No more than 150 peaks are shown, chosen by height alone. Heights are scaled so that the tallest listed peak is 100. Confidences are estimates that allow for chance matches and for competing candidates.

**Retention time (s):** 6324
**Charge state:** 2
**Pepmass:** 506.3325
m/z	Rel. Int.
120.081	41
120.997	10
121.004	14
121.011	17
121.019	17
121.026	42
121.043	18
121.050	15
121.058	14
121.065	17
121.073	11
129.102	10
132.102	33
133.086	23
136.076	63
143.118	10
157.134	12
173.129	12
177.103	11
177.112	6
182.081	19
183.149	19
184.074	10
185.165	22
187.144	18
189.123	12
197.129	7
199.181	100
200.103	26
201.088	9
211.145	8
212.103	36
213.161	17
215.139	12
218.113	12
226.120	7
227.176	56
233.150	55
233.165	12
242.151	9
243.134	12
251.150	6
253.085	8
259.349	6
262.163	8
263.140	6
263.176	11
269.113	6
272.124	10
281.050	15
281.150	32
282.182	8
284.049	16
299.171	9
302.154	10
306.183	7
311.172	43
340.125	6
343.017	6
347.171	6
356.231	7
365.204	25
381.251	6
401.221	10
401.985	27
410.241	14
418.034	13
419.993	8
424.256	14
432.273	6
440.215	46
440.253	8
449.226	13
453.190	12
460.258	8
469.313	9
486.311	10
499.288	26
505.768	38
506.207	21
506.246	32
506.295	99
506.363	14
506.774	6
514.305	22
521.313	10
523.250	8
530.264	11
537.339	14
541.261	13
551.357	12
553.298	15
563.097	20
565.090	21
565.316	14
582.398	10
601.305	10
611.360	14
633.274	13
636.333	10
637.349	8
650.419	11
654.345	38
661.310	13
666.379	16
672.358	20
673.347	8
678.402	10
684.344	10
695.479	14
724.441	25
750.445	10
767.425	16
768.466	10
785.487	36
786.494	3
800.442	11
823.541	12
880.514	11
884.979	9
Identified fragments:
ion	m/z
y1	132.102
y2	189.123
a2	199.181
b2	227.176
y3-H2O	299.171
b8-NH3^2+	432.273
b4	469.313
b5	582.398
b6	695.479
y7-NH3	768.466
y7	785.487
y7 isotope	786.494
b7	823.541
Candidates, best first:
* LLKNLLQGL, secure
Modified residues: none; Formula: C47H86N12O12; Theoretical neutral mass: 1010.6488 Da; Bond coverage: 6 of 8; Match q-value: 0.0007; Protein: Arf-GAP with SH3 domain, ANK repeat and PH domain-containing protein 1 (ASAP1, Q9ULH1); Organism: Homo sapiens; Neutral mass: 1010.650 Da; Order not fixed by the main ion series: K3-N4

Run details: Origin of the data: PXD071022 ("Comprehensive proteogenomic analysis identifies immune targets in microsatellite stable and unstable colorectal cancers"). Sample organism: Homo sapiens. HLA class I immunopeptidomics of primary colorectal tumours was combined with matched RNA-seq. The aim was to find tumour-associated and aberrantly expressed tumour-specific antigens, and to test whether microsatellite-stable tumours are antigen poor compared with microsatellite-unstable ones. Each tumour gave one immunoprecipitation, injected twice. Experimental condition: material: primary tumor tissue (colon); clinical group: colorectal adenocarcinoma; extract: HLA class I peptides (W6/32 immunoprecipitation). Prep note: protease digestion skipped. For these measurements the instrument was Orbitrap Ascend.